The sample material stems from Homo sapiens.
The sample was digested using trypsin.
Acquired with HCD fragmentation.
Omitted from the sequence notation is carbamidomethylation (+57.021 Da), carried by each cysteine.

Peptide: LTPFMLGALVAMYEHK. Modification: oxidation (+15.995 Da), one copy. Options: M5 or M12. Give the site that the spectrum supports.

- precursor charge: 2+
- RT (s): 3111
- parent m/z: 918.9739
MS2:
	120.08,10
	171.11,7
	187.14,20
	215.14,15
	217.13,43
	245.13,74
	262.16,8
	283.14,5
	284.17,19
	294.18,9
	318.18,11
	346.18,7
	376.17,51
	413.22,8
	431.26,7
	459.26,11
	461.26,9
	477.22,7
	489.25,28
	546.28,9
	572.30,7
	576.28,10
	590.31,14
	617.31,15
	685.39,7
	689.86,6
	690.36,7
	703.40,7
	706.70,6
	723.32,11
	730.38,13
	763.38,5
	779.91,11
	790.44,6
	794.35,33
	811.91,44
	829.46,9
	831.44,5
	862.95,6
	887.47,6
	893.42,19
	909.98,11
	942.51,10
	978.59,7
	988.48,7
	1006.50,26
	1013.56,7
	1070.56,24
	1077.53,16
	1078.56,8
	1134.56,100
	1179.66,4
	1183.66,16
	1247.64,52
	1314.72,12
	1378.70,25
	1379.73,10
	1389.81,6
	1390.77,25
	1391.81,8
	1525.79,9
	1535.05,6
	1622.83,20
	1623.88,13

ion(s): y6 at 794.35, y10 at 1134.56 and y11 at 1247.64 | fits: M12 | does not fit: M5. The site is M12, and the peptide is written LTPFMLGALVAM(+15.99)YEHK.

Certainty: 99%
Marked peaks:
120.08: imm. F
171.11: internal-LG
187.14: a2
215.14: b2
217.13: internal-PF-CO
245.13: internal-PF
284.17: y2
294.18: b3-H2O
346.18: internal-TPF
376.17: internal-PFM
413.22: y3
431.26: a4
459.26: b4
477.22: internal-TPFM
489.25: internal-PFML
546.28: internal-PFMLG
572.30: b5-H2O
576.28: y4
590.31: b5
617.31: internal-PFMLGA
685.39: b6-H2O
689.86: y12++
690.36: y12++ M+1
723.32: y5
763.38: y13++
779.91: y14-CH4SO++
794.35: y6
811.91: y14++
831.44: b8
893.42: y7
909.98: parent-H2O++
988.48: y8-H2O
1006.50: y8
1077.53: y9
1134.56: y10
1247.64: y11
1378.70: y12
1622.83: y14